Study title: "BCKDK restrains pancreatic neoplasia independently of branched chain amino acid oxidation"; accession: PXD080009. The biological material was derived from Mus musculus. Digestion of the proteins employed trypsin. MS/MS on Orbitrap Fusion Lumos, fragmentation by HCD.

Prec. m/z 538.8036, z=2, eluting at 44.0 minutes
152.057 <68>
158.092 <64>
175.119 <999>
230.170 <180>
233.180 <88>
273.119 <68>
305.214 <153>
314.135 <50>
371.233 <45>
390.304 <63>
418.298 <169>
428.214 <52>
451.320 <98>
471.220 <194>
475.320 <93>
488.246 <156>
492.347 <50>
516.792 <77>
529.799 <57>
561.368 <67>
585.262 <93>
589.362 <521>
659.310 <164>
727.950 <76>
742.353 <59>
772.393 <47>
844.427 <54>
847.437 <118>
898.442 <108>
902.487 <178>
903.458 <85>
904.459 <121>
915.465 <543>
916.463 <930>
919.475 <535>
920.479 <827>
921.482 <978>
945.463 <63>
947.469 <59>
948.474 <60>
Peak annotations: y1 +R 175.119 | y4 +PTD 488.246 | y6 +GN 659.310 | b1 +[TMTpro]-L 418.298 | b2 +G 475.320 | b3 +N 589.362 | b6 +PTD 902.487 | y1-NH3 158.092 | y2-NH3 273.119 | y4-NH3 471.220 | y5-NH3 585.262 | a1 390.304 | a3 561.368 | prec-H2O²⁺ 529.799 | internal PTD 314.135 | cleaved tag 305.214
Rank 1: [TMTpro]-LGNPTDR
Conf.: 0.95
Formula: C39[13C]7H78N12[15N]2O15
Calculated monoisotopic mass: 1075.5947 Da
Precursor mass error: -1.9 ppm
From protein: Vesicle-associated membrane protein-associated protein B (Vapb, Q9QY76)
Residues: 32-38
Neutral mass: 1075.593 Da
Residues the ladder does not order: P4-D6